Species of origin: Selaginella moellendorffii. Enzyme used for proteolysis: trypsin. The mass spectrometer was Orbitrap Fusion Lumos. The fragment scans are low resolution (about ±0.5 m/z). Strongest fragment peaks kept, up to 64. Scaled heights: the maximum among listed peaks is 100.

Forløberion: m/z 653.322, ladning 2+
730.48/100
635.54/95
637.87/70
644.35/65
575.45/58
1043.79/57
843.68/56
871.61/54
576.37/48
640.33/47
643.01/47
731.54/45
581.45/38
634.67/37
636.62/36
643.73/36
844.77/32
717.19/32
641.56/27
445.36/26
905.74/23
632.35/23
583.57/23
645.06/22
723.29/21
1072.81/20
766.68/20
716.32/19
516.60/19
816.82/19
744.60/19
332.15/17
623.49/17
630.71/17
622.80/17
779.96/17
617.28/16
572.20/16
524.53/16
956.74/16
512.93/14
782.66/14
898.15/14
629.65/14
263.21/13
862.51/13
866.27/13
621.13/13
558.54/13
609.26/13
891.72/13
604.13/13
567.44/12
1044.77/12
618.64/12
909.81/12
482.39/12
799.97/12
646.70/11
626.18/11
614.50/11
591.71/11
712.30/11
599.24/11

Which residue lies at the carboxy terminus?
K (lysine).

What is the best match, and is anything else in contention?
DFSLIFDAYSK (confidence 0.99)

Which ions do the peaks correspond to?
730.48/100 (y6)
635.54/95 (n/a)
637.87/70 (n/a)
644.35/65 (parent-18^2+)
575.45/58 (n/a)
1043.79/57 (y9)
843.68/56 (y7)
871.61/54 (n/a)
576.37/48 (n/a)
640.33/47 (n/a)
643.01/47 (n/a)
731.54/45 (y6 iso1)
581.45/38 (n/a)
634.67/37 (n/a)
636.62/36 (n/a)
643.73/36 (n/a)
844.77/32 (y7 iso1)
717.19/32 (n/a)
641.56/27 (n/a)
445.36/26 (b4-18)
905.74/23 (n/a)
632.35/23 (n/a)
583.57/23 (y5)
645.06/22 (n/a)
723.29/21 (n/a)
1072.81/20 (b9)
766.68/20 (n/a)
716.32/19 (n/a)
516.60/19 (n/a)
816.82/19 (n/a)
744.60/19 (n/a)
332.15/17 (b3-18)
623.49/17 (n/a)
630.71/17 (n/a)
622.80/17 (n/a)
779.96/17 (n/a)
617.28/16 (n/a)
572.20/16 (n/a)
524.53/16 (n/a)
956.74/16 (y8)
512.93/14 (n/a)
782.66/14 (n/a)
898.15/14 (n/a)
629.65/14 (n/a)
263.21/13 (b2)
862.51/13 (n/a)
866.27/13 (n/a)
621.13/13 (n/a)
558.54/13 (b5-18)
609.26/13 (n/a)
891.72/13 (n/a)
604.13/13 (n/a)
567.44/12 (n/a)
1044.77/12 (y9 iso1)
618.64/12 (n/a)
909.81/12 (n/a)
482.39/12 (n/a)
799.97/12 (n/a)
646.70/11 (n/a)
626.18/11 (n/a)
614.50/11 (n/a)
591.71/11 (n/a)
712.30/11 (n/a)
599.24/11 (n/a)

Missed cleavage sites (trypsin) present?
There are none.

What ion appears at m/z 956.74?
The peak at m/z 956.74 comes from y8, that is, the last 8 residues (LIFDAYSK), charge 1+.

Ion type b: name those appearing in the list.
b2 and b9.